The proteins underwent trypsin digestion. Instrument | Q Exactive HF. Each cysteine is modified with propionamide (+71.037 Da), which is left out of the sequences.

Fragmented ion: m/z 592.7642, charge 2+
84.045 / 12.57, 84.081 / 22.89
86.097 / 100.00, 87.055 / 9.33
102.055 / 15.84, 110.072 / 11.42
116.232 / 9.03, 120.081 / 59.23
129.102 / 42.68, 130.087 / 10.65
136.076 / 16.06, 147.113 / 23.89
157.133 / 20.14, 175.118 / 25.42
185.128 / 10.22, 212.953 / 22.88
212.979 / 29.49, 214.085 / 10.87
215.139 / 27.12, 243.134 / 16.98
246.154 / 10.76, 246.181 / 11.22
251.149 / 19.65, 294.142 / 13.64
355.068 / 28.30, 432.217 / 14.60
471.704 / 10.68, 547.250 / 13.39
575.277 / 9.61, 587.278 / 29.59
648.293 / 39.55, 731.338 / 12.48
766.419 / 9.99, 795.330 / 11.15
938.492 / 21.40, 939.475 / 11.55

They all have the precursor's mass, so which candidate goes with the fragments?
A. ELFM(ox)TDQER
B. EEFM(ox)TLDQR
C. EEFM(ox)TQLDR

ELFM(ox)TDQER, labeled A. b and y ion matches: 7 for A, 1 for B and 1 for C.

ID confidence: 99%
Peak labels:
mz,ion
84.045,imm. E-H2O
86.097,imm. L/I
102.055,a1+
120.081,imm. F
175.118,y1+
215.139,a2+
243.134,b2+
432.217,y3+
471.704,y7++
547.250,y4+
648.293,y5+
795.330,y6+